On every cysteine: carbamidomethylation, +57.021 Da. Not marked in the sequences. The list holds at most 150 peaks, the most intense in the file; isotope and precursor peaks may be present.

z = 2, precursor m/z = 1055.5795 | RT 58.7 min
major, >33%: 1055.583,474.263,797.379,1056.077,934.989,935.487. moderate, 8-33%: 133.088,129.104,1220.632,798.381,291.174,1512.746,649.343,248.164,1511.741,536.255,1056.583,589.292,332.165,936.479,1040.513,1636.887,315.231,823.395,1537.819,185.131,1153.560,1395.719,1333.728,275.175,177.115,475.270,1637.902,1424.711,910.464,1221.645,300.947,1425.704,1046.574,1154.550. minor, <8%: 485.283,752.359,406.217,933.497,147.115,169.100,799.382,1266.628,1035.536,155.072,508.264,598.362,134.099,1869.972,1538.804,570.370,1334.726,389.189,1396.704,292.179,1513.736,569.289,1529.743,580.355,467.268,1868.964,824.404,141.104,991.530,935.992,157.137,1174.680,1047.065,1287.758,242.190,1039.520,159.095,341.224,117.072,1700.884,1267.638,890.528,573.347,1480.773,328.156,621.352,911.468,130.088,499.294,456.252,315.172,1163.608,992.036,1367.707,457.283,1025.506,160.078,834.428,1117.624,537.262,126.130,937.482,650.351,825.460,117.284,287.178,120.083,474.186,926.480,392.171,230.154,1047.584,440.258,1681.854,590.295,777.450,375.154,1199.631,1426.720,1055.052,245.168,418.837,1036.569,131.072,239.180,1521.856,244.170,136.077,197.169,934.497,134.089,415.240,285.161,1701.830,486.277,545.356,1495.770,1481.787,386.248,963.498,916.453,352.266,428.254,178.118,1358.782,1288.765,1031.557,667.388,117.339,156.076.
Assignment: KIPAYGFIGQVLAYDPETK
ID confidence: 0.99
PTMs: none | Molecular formula: C100H152N22O28 | Calculated monoisotopic mass: 2109.1146 Da | Precursor error: +14.1 ppm | Intensity explained: 54% | Neutral mass: 2109.144 Da | Order not shown by the fragments: P3-A4, Q10-V11, P16-E17
Peak annotations: 120.083 F immonium, 129.104 y1-H2O, 130.088 y1-NH3, 136.077 Y immonium, 147.115 y1, 230.154 y2-H2O, 242.190 b2, 248.164 y2, 285.161 int GQV, 328.156 int PET, 332.165 int PAY, 341.224 int QVL, 389.189 int PAYG, 456.252 y4-H2O, 474.263 y4, 475.270 y4 13C, 536.255 int PAYGF, 537.262 int PAYGF 13C, 545.356 a5, 573.347 b5, 589.292 y5, 590.295 y5 13C, 649.343 int PAYGFI, 650.351 int PAYGFI 13C, 752.359 y6, 823.395 y7, 824.404 y7 13C, 890.528 b8, 926.480 y17-NH3++, 934.989 y17++, 935.487 y17++ 13C, 935.992 y17++ 13C2, 991.530 y18++, 992.036 y18++ 13C, 1046.574 precursor-H2O++, 1055.583 precursor++, 1056.077 precursor++ 13C, 1056.583 precursor++ 13C2, 1163.608 y10, 1174.680 b11, 1220.632 y11, 1221.645 y11 13C, 1287.758 b12, 1288.765 b12 13C, 1333.728 y12, 1334.726 y12 13C, 1480.773 y13, 1481.787 y13 13C, 1521.856 b14, 1537.819 y14, 1636.887 b15, 1637.902 b15 13C, 1700.884 y15, 1868.964 y17, 1869.972 y17 13C

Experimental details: The sample: material: bacterial cells; medium: meat simulation medium; time: exponential growth phase. The proteins underwent trypsin digestion. Data were collected with HCD fragmentation on Q Exactive HF-X.